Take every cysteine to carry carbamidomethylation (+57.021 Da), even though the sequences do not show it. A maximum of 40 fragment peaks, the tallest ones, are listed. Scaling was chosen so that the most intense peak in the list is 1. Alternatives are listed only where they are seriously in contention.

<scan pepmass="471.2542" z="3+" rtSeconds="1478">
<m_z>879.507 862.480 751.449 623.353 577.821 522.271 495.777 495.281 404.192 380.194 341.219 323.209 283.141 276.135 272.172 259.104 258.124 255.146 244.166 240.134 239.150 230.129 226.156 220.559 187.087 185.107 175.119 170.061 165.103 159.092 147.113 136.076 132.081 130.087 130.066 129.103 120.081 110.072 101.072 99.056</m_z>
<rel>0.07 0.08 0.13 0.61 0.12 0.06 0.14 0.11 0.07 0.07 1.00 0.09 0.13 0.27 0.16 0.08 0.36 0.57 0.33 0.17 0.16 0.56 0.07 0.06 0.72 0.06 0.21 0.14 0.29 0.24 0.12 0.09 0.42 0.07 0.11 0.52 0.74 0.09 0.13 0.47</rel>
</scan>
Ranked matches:
- AWFQQKPGQPPK, probability 0.99
Monoisotopic mass: 1410.7408 Da
Cleavages seen: 7 of 11
Precursor neutral mass: 1410.741 Da
Termini: one end was not made by the enzyme
Interpreted peaks:
ion	m/z
y3	341.219
imm F	120.081
y6	623.353
a2	230.129
y1-H2O	129.103
b2	258.124
y2	244.166
int FQ	276.135
imm W	159.092
y9-NH3++	495.777
int PGQ	283.141
imm Q	101.072
y7	751.449
y1	147.113
y10++	577.821
y3-H2O	323.209
y8-NH3	862.480
y2-H2O	226.156
y8	879.507
y1-NH3	130.087
int FQQ	404.192
int PGQP	380.194

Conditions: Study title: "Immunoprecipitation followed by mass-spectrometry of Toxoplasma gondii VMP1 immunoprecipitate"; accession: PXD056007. The analysed material came from Toxoplasma gondii RH. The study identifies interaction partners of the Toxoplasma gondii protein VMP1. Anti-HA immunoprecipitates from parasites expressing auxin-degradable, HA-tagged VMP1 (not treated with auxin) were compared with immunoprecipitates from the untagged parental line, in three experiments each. Recorded for this sample: strain: RH TIR1; material: tachyzoites grown in human foreskin fibroblasts; genotype: VMP1 auxin-inducible degron, HA-tagged; treatment: no auxin (IAA); time: 48 h post-infection; extract: anti-HA immunoprecipitate. Proteolytic enzyme: trypsin. Tandem mass spectra were obtained on Q Exactive HF by means of HCD fragmentation.